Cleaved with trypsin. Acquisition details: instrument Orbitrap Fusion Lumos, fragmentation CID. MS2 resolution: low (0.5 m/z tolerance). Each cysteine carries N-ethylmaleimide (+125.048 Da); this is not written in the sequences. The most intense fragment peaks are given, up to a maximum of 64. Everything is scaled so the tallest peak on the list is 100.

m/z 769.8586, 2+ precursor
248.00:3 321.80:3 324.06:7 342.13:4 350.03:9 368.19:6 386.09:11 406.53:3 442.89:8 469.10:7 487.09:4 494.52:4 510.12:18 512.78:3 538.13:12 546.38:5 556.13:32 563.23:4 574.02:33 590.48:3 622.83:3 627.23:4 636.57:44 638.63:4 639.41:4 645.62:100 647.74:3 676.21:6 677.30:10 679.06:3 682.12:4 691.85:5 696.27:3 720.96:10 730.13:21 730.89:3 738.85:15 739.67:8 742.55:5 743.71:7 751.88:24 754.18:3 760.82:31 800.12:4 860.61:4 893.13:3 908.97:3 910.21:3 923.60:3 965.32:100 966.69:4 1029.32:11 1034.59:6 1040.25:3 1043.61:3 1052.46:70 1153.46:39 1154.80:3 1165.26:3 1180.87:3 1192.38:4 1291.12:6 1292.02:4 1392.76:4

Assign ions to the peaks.
248.00 -> y(2), 368.19 -> b(3)-H2O, 386.09 -> b(3), 469.10 -> b(4)-H2O, 487.09 -> b(4), 510.12 -> y(4), 556.13 -> b(5)-H2O, 574.02 -> b(5), 645.62 -> y(12)++, 682.12 -> y(6), 696.27 -> y(13)++, 760.82 -> prec-H2O++, 800.12 -> b(7), 965.32 -> y(9), 1029.32 -> b(10), 1052.46 -> y(10), 1153.46 -> y(11), 1192.38 -> b(11)

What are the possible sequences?
FTHTSPEGGDYVTK
Chance of being right: 0.99

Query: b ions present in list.
b3, b4, b5, b7, b10 and b11.

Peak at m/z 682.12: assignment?
The peak at m/z 682.12 comes from y(6), that is, the last 6 residues (GDYVTK), charge 1+.

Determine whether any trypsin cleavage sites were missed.
Zero missed sites.

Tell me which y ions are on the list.
y2, y4, y6, y9, y10, y11, y12 and y13.